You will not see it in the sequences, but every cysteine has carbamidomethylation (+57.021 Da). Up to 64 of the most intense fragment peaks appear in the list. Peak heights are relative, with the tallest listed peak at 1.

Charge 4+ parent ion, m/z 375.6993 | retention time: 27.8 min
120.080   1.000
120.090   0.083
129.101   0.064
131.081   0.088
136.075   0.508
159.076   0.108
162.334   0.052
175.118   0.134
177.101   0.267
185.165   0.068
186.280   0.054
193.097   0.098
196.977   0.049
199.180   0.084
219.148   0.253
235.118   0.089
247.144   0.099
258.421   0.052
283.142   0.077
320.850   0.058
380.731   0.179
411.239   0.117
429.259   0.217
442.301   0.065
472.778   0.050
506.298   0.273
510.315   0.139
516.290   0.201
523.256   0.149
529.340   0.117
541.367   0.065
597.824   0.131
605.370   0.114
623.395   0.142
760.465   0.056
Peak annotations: 120.080 Imm-F, 131.081 a2, 136.075 Imm-Y, 159.076 b2, 175.118 y1, 235.118 PH internal, 247.144 y4-NH3^2, 380.731 y6^2, 411.239 y3, 429.259 y7^2, 472.778 y8^2, 510.315 y4, 516.290 y9^2, 597.824 y10^2, 623.395 y5, 760.465 y6
Best hit: TGFYSSPHLVHVR
Match confidence: high, 99%
Mods: none; Molecular formula: C69H102N20O18; Share of listed intensity explained: 61%; Bonds covered: 10 of 12; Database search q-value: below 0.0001; Source protein: Putative folylpolyglutamate synthase (F25B5.6, Q09509); Protein's organism: Caenorhabditis elegans; Neutral mass: 1498.768 Da; Order taken from the database: T1-G2, H11-V12

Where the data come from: In terms of species, the sample is from Caenorhabditis elegans. Experimental condition: material: embryos; treatment: heat stress (26 °C); extract: GFP-Trap immunoprecipitation. The proteins underwent trypsin digestion. The fragmentation method was HCD, and the measurements were made on Orbitrap Exploris 480.